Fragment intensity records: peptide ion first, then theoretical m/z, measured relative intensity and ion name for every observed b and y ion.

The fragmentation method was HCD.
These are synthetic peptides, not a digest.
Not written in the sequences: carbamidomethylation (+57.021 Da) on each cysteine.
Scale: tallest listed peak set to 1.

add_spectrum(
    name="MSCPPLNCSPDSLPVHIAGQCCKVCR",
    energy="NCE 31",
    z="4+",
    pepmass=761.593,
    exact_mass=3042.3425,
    MZ=[889.087, 792.881, 998.979, 694.821, 528.923, 695.333, 666.322, 1138.491, 856.736, 892.939, 379.110, 626.291, 1042.495, 569.749, 1067.454, 463.550, 1081.495, 1251.575, 882.374, 686.300, 950.453, 744.355, 800.343, 434.218, 1122.511, 219.080, 849.423, 534.231, 595.629, 335.150, 1179.532, 722.344, 1010.433, 175.119, 573.216, 1388.634, 476.163, 562.313, 824.385, 441.691, 1584.756, 566.618, 505.720],
    i=[1.000, 0.892, 0.618, 0.425, 0.354, 0.332, 0.258, 0.251, 0.209, 0.198, 0.180, 0.179, 0.158, 0.157, 0.153, 0.130, 0.115, 0.115, 0.108, 0.105, 0.099, 0.088, 0.080, 0.074, 0.065, 0.059, 0.059, 0.056, 0.055, 0.054, 0.053, 0.052, 0.052, 0.050, 0.047, 0.044, 0.041, 0.040, 0.040, 0.030, 0.029, 0.024, 0.016],
    assignment=["y(23)^3", "y(13)^2", "y(17)^2", "y(11)^2", "y(13)^3", "y(18)^3", "y(17)^3", "y(9)", "y(22)^3", "y(15)^2", "b(3)", "y(10)^2", "y(18)^2", "y(9)^2", "y(8)", "y(11)^3", "b(20)^2", "y(10)", "y(6)", "b(6)", "y(16)^2", "y(12)^2", "b(7)", "y(3)", "y(19)^2", "b(2)", "y(14)^2", "y(8)^2", "y(15)^3", "y(2)", "y(20)^2", "y(5)", "y(7)", "y(1)", "b(5)", "y(11)", "b(4)", "y(4)", "y(21)^3", "y(6)^2", "y(13)", "y(14)^3", "y(7)^2"]
)

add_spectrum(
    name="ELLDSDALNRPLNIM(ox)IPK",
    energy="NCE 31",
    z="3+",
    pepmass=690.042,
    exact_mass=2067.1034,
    MZ=[856.954, 244.166, 799.440, 913.496, 243.134, 698.411, 755.924, 662.892, 606.350, 147.113, 357.250, 912.980, 504.285, 941.549, 356.218, 856.438, 549.329, 970.038, 612.815, 471.245],
    i=[1.000, 0.780, 0.658, 0.649, 0.544, 0.342, 0.303, 0.267, 0.181, 0.159, 0.091, 0.064, 0.058, 0.048, 0.046, 0.045, 0.033, 0.027, 0.026, 0.020],
    assignment=["y(15)^2", "y(2)", "y(14)^2", "y(16)^2", "b(2)", "y(12)^2", "y(13)^2", "y(11)^2", "y(10)^2", "y(1)", "y(3)", "b(16)^2", "y(4)", "y(8)", "b(3)", "b(15)^2", "y(9)^2", "y(17)^2", "b(11)^2", "b(4)"]
)

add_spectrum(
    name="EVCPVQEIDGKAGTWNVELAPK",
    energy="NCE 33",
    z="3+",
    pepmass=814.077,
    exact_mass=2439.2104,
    MZ=[244.166, 1026.542, 315.203, 1185.626, 229.118, 1114.589, 928.481, 956.520, 389.149, 147.113, 743.388, 428.287, 864.452, 770.441, 685.875, 557.329, 799.930, 1485.770, 656.398, 1370.743, 842.371, 978.015, 1057.568],
    i=[1.000, 0.412, 0.243, 0.209, 0.199, 0.192, 0.140, 0.140, 0.139, 0.139, 0.134, 0.127, 0.116, 0.114, 0.098, 0.096, 0.093, 0.092, 0.080, 0.079, 0.047, 0.041, 0.041],
    assignment=["y(2)", "y(19)^2", "y(3)", "y(11)", "b(2)", "y(10)", "y(17)^2", "y(8)", "b(3)", "y(1)", "y(14)^2", "y(4)", "y(16)^2", "y(7)", "y(13)^2", "y(5)", "y(15)^2", "y(14)", "y(6)", "y(13)", "b(7)", "y(18)^2", "y(9)"]
)

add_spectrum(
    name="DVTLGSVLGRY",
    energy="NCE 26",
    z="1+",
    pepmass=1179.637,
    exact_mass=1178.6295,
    MZ=[1064.610, 998.563, 785.440, 965.541, 672.356, 751.410, 573.288],
    i=[1.000, 0.205, 0.047, 0.043, 0.043, 0.037, 0.031],
    assignment=["y(10)", "b(10)", "b(8)", "y(9)", "b(7)", "y(7)", "b(6)"]
)

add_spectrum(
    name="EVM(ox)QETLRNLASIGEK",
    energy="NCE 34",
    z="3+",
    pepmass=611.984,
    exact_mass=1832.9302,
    MZ=[729.899, 665.870, 601.349, 333.177, 147.113, 803.417, 533.293, 604.330, 550.825, 494.283, 446.261, 229.118, 831.457, 276.155, 717.414, 987.558, 376.154],
    i=[1.000, 0.837, 0.741, 0.690, 0.604, 0.526, 0.454, 0.440, 0.204, 0.199, 0.198, 0.148, 0.113, 0.111, 0.040, 0.032, 0.030],
    assignment=["y(13)^2", "y(12)^2", "y(11)^2", "y(3)", "y(1)", "y(14)^2", "y(5)", "y(6)", "y(10)^2", "y(9)^2", "y(4)", "b(2)", "y(8)", "y(2)", "y(7)", "y(9)", "b(3)"]
)

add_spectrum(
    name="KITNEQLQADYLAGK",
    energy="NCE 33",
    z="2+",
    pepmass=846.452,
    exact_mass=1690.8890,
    MZ=[275.171, 204.134, 1141.585, 551.319, 388.255, 737.383, 978.525, 147.113, 714.378, 865.441, 666.346, 827.462, 343.234, 1304.648, 1106.584, 242.186, 1450.717, 571.296, 955.521, 1235.627, 1026.558, 478.264, 414.235, 1349.670, 457.277, 1417.732, 513.783, 652.828, 1488.769, 725.862],
    i=[1.000, 0.898, 0.470, 0.417, 0.404, 0.367, 0.288, 0.270, 0.249, 0.234, 0.232, 0.227, 0.174, 0.168, 0.156, 0.148, 0.132, 0.119, 0.117, 0.104, 0.075, 0.070, 0.058, 0.054, 0.053, 0.051, 0.040, 0.039, 0.028, 0.024],
    assignment=["y(3)", "y(2)", "b(10)", "y(5)", "y(4)", "y(7)", "y(9)", "y(1)", "b(6)", "y(8)", "y(6)", "b(7)", "b(3)", "b(11)", "y(10)", "b(2)", "y(13)", "b(10)^2", "b(8)", "y(11)", "b(9)", "b(8)^2", "b(7)^2", "y(12)", "b(4)", "b(12)", "b(9)^2", "b(11)^2", "b(13)", "y(13)^2"]
)

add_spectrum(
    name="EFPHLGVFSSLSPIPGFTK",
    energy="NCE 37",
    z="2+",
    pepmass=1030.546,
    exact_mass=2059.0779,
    MZ=[549.303, 248.160, 511.230, 1280.688, 759.440, 452.250, 624.314, 277.118, 395.229, 147.113, 681.336, 780.404, 846.472, 927.472, 1133.620, 1436.778, 374.171, 1549.862, 1046.588],
    i=[1.000, 0.179, 0.134, 0.118, 0.106, 0.090, 0.087, 0.076, 0.072, 0.067, 0.066, 0.055, 0.044, 0.038, 0.028, 0.028, 0.023, 0.022, 0.018],
    assignment=["y(5)", "y(2)", "b(4)", "y(12)", "y(7)", "y(4)", "b(5)", "b(2)", "y(3)", "y(1)", "b(6)", "b(7)", "y(8)", "b(8)", "y(11)", "y(14)", "b(3)", "y(15)", "y(10)"]
)

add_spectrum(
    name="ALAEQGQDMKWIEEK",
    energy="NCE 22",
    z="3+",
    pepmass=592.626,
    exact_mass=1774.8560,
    MZ=[796.375, 760.856, 185.128, 696.335, 632.306, 256.166, 852.917, 276.155, 385.208, 513.267, 482.252, 704.361, 539.766, 750.861, 813.374, 963.497, 815.383, 147.113],
    i=[1.000, 0.182, 0.178, 0.115, 0.073, 0.045, 0.020, 0.018, 0.017, 0.017, 0.012, 0.006, 0.004, 0.004, 0.003, 0.003, 0.003, 0.003],
    assignment=["y(13)^2", "y(12)^2", "b(2)", "y(11)^2", "y(10)^2", "b(3)", "y(14)^2", "y(2)", "b(4)", "b(5)", "y(7)^2", "y(5)", "y(8)^2", "b(13)^2", "b(8)", "y(7)", "b(14)^2", "y(1)"]
)

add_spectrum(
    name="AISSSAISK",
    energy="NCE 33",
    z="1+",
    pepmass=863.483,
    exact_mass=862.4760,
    MZ=[517.262, 234.145, 347.229, 679.362, 446.225, 418.266, 505.298, 272.160, 185.128, 592.330, 630.346, 359.193, 147.113, 717.378, 792.446],
    i=[1.000, 0.587, 0.556, 0.513, 0.385, 0.328, 0.304, 0.275, 0.249, 0.248, 0.203, 0.162, 0.117, 0.078, 0.043],
    assignment=["b(6)", "y(2)", "y(3)", "y(7)", "b(5)", "y(4)", "y(5)", "b(3)", "b(2)", "y(6)", "b(7)", "b(4)", "y(1)", "b(8)", "y(8)"]
)

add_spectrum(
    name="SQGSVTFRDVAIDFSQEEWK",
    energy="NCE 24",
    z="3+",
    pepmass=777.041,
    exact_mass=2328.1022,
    MZ=[1057.513, 216.098, 1068.463, 935.952, 953.436, 1148.569, 806.368, 1181.547, 985.486, 574.788, 1029.002, 688.844, 591.277, 885.428, 1252.584, 333.192, 539.270, 1077.532, 273.119, 631.330, 147.113, 719.336, 489.736, 978.464, 360.151, 462.235, 762.378, 477.222, 459.220, 934.445, 1376.680, 805.894, 534.735, 998.966, 1261.654, 863.437, 811.894],
    i=[1.000, 0.404, 0.335, 0.265, 0.186, 0.156, 0.155, 0.127, 0.122, 0.118, 0.103, 0.094, 0.093, 0.089, 0.085, 0.076, 0.064, 0.058, 0.057, 0.053, 0.049, 0.048, 0.040, 0.038, 0.036, 0.033, 0.033, 0.029, 0.027, 0.025, 0.020, 0.020, 0.019, 0.019, 0.019, 0.017, 0.014],
    assignment=["y(18)^2", "b(2)", "y(8)", "y(15)^2", "y(7)", "b(11)", "y(6)", "y(9)", "y(16)^2", "b(11)^2", "y(17)^2", "b(13)^2", "y(4)", "y(14)^2", "y(10)", "y(2)", "b(10)^2", "b(10)", "b(3)", "b(12)^2", "y(1)", "y(5)", "b(9)^2", "b(9)", "b(4)", "y(3)", "b(14)^2", "y(7)^2", "b(5)", "b(17)^2", "b(13)", "b(15)^2", "y(8)^2", "b(18)^2", "b(12)", "b(8)", "y(13)^2"]
)